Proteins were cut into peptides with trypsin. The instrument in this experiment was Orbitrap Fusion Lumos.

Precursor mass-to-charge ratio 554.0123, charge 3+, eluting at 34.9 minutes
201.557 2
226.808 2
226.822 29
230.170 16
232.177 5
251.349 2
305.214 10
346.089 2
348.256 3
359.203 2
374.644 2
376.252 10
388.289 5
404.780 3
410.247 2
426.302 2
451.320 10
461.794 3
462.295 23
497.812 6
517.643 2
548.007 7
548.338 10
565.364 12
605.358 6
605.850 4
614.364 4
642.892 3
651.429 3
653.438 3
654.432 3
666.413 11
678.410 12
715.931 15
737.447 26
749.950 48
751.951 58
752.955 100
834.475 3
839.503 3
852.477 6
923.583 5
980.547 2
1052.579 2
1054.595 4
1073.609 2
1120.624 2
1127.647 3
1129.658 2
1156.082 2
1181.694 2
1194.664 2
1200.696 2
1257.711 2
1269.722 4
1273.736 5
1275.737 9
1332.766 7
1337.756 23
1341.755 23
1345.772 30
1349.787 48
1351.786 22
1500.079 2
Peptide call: [TMTpro]-AK[TMTpro]DATNK[TMTpro]
Confidence in the match: secure
Mass error: +0.8 ppm
Intensity explained: 22%
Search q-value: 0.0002
Identified fragments:
201.557 2 unassigned
226.808 2 unassigned
226.822 29 unassigned
230.170 16 unassigned
232.177 5 unassigned
251.349 2 unassigned
305.214 10 cleaved tag
346.089 2 unassigned
348.256 3 a1
359.203 2 unassigned
374.644 2 unassigned
376.252 10 b1
388.289 5 unassigned
404.780 3 b2 2+
410.247 2 unassigned
426.302 2 unassigned
451.320 10 y1
461.794 3 unassigned
462.295 23 b3 2+
497.812 6 b4 2+
517.643 2 unassigned
548.007 7 p-H2O 3+
548.338 10 b5 2+
565.364 12 y2
605.358 6 b6 2+
605.850 4 unassigned
614.364 4 unassigned
642.892 3 y6 2+
651.429 3 unassigned
653.438 3 unassigned
654.432 3 unassigned
666.413 11 y3
678.410 12 unassigned
715.931 15 unassigned
737.447 26 y4
749.950 48 unassigned
751.951 58 unassigned
752.955 100 unassigned
834.475 3 y5-H2O
839.503 3 unassigned
852.477 6 y5
923.583 5 b3
980.547 2 unassigned
1052.579 2 unassigned
1054.595 4 unassigned
1073.609 2 unassigned
1120.624 2 unassigned
1127.647 3 unassigned
1129.658 2 unassigned
1156.082 2 unassigned
1181.694 2 unassigned
1194.664 2 unassigned
1200.696 2 unassigned
1257.711 2 unassigned
1269.722 4 unassigned
1273.736 5 unassigned
1275.737 9 unassigned
1332.766 7 unassigned
1337.756 23 unassigned
1341.755 23 unassigned
1345.772 30 unassigned
1349.787 48 unassigned
1351.786 22 unassigned
1500.079 2 unassigned